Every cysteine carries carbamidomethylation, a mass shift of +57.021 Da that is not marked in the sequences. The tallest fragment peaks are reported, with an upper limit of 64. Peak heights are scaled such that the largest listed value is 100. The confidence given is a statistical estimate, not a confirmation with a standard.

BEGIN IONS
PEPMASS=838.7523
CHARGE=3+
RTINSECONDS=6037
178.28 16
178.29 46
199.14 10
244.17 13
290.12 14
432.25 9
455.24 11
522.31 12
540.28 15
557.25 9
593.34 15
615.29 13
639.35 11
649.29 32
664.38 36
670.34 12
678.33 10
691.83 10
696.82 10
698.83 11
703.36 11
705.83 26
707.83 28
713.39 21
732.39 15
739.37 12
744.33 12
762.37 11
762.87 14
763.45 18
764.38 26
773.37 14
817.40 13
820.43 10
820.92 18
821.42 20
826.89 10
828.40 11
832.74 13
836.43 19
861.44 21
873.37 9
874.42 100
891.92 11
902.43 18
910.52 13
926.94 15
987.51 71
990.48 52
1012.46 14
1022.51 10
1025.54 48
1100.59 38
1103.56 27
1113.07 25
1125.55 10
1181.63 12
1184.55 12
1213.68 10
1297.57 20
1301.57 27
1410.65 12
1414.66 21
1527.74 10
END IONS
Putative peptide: GMTPEEVEATGAQIILGNTFHLW
Estimated confidence: probable, 90%
Molecular formula: C113H172N28O35S
Calculated monoisotopic mass: 2513.2261 Da
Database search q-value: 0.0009
Protein match: Queuine tRNA-ribosyltransferase (tgt, P0A849)
Residues: 40-62
Taxon: Escherichia coli
Cleavage: one end was not made by the enzyme
Labelled peaks:
  290.12 b3
  455.24 y3
  703.36 y5
  744.33 b7
  817.40 y6
  873.37 b8
  874.42 y7
  987.51 y8
  1100.59 y9
  1113.07 y20++
  1213.68 y10
  1301.57 b13
  1414.66 b14
  1527.74 b15

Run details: Organism(s): Escherichia coli. The sample: fraction: peptide SEC fraction 8. Proteins were subjected to digestion with trypsin. Tandem mass spectra were obtained on Orbitrap Fusion Lumos by means of HCD fragmentation.